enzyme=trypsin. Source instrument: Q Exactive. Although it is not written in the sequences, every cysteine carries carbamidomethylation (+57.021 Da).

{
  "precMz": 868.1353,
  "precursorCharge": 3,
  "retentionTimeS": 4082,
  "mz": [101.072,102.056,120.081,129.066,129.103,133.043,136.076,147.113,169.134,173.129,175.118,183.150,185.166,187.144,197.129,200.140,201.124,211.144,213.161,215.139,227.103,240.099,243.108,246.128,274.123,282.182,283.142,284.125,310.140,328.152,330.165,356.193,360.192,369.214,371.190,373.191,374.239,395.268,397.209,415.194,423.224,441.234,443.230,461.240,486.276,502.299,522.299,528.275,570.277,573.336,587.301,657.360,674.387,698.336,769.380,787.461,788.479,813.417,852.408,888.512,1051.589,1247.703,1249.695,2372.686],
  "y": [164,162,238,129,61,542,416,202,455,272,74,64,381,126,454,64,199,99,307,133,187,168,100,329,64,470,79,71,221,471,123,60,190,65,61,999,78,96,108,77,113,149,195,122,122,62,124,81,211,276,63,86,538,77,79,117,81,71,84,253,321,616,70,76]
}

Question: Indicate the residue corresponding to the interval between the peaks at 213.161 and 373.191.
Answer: The spacing of 160.030 matches cysteine (C) with carbamidomethylation, whose residue mass is 160.031.

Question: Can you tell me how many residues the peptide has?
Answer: Number of residues: 23.

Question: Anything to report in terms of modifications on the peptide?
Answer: Nope.

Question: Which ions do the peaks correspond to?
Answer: b3 = 373.191, y11 = 1247.703, imm. C(cam) = 133.043, y6 = 674.387, PET internal = 328.152, imm. Y = 136.076, a2 = 185.166, y9 = 1051.589, b2 = 213.161, y5 = 573.336, y8 = 888.512, PET-H2O internal = 310.140, PETIE internal = 570.277, y1 = 147.113, PVY internal = 360.192, imm. Q = 101.072, imm. E = 102.056, IPET internal = 441.234, b4 = 486.276, TPVY internal = 461.240, y7 = 787.461, y6-NH3 = 657.360, y3 = 374.239, PETIEQ internal = 698.336, TAQN internal = 415.194, b7 = 813.417, ATPV internal = 369.214, y4 = 502.299, y1-H2O = 129.103, QNI internal = 356.193

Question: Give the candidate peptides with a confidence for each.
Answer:
1) LVCIPETIEQATPVYTITAQNIK	confident, 99%

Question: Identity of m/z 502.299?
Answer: At m/z 502.299 the ion is y4, which denotes the last 4 residues (QNIK), charge 1+.

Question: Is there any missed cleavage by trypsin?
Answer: The peptide contains none.

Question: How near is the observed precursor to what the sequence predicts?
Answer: Theoretical m/z = 868.1314, thus error = +4.5 ppm.